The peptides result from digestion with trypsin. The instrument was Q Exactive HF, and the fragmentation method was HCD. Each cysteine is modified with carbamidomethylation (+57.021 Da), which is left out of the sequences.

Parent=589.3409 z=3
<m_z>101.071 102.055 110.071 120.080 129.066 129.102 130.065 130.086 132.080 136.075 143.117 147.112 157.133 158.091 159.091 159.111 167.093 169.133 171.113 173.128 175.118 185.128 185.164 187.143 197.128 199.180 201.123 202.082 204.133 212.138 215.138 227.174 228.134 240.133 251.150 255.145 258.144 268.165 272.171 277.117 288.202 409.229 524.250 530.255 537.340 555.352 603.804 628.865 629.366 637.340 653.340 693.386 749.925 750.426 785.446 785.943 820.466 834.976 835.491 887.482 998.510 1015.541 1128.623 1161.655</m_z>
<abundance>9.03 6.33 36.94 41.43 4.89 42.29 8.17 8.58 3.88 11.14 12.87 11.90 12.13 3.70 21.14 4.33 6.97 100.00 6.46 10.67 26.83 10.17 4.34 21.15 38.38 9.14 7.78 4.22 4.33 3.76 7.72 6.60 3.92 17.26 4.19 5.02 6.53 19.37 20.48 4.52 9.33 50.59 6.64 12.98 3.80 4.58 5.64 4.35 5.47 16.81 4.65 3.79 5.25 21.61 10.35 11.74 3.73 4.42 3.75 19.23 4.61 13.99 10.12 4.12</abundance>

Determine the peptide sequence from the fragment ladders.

The precursor appears at m/z 589.3409 with charge 3+; its neutral mass is 1765.001 Da.

y ions in order from the C-terminus, measured from water plus a proton (19.018):
y1 175.118: +156.100 = R
y2 272.171: +97.053 = P
y3 409.229: +137.058 = H
y4 524.250: +115.021 = D
y5 637.340: +113.090 = L/I
y6 750.426: +113.086 = L/I
y7 887.482: +137.056 = H
y8 1015.541: +128.059 = Q
y9 1128.623: +113.082 = L/I
Going from the last y ion to the whole peptide (MH+): 637.39 = a gap of unknown composition

b-ion ladder, read starting at the N-terminus, from a single proton (1.007):
b2 197.128: +196.121 = a gap that fits P + V (order open)
b3 268.165: +71.037 = A

b 268.165 plus y 1128.623 differs from the neutral mass plus two protons by 370.23 = a gap of unknown composition

Putting the steps together: [196.121]A[370.23]LQHLLDHPR. This is not a full sequence. Each L may be isoleucine.

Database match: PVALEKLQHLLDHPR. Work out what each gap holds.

196.121: PV, 196.121 by calculation
370.23: LEK, 370.222 by calculation
Calculated mass 1765.000 Da; observed 1765.001 Da.

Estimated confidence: 0.99
Assignments: 169.133: a2, 409.229: y3, 197.128: b2, 110.071: immonium H, 175.118: y1, 750.426: y6, 272.171: y2, 268.165: b3, 887.482: y7, 240.133: int. EK-18, 637.340: y5, 1015.541: y8, 143.117: int. VA-28, 157.133: int. AL-28, 785.943: y13^2+ M+1, 785.446: y13^2+, 185.128: int. AL, 1128.623: y9, 199.180: int. LL-28, 101.071: immonium Q, 524.250: y4, 227.174: int. LL, 258.144: int. EK, 171.113: int. VA, 102.055: immonium E, 629.366: y10^2+ M+1, 749.925: y12^2+, 255.145: y2-17, 998.510: y8-17, 834.976: y14^2+, 628.865: y10^2+, 251.150: int. HL, 693.386: y11^2+, 158.091: y1-17